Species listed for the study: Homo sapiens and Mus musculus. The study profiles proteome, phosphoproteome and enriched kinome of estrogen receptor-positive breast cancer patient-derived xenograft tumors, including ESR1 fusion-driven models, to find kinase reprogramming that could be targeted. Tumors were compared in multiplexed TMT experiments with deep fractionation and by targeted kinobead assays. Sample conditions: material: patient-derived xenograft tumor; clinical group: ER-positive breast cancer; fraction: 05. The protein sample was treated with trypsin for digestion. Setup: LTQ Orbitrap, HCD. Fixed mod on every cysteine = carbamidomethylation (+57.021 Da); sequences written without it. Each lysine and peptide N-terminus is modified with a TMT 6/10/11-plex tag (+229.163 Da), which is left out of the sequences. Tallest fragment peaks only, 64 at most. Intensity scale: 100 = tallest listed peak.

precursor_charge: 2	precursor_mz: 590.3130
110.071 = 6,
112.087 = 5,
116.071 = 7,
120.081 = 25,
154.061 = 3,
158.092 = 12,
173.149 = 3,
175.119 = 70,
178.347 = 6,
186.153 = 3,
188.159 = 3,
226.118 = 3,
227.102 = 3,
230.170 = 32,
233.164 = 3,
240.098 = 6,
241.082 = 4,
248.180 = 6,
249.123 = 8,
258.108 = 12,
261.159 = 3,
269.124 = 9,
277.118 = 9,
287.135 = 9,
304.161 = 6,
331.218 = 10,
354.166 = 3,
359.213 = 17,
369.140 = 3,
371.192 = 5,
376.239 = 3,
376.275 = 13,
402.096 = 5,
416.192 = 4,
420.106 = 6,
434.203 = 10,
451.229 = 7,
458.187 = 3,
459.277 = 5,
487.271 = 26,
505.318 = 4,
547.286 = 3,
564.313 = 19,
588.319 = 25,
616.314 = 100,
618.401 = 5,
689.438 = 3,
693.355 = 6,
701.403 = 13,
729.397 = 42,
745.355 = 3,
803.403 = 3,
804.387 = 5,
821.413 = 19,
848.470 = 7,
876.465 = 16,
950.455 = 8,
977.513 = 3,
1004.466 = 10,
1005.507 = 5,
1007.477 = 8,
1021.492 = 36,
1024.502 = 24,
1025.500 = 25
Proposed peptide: EQEIFER
Chance of being right: 0.80
Alternatives: EQELFER (prob. 0.15)
The sequence fits with Ile and with Leu.
Precursor neutral mass: 1178.611 Da
Peak assignments for the leading candidate:
112.087: imm(R-NH3)
120.081: imm(F)
158.092: y1-NH3
175.119: y1
230.170: tag ion
233.164: internal-IF-CO
240.098: internal-QE-H2O
249.123: internal-FE-CO
258.108: internal-QE
261.159: internal-IF
277.118: internal-FE
287.135: y2-NH3
304.161: y2
331.218: a1
359.213: b1
371.192: internal-QEI
434.203: y3-NH3
451.229: y3
459.277: a2
487.271: b2
547.286: y4-NH3
564.313: y4
588.319: a3
616.314: b3
693.355: y5
701.403: a4
729.397: b4
803.403: y6-H2O
804.387: y6-NH3
821.413: y6
848.470: a5
876.465: b5
977.513: a6
1005.507: b6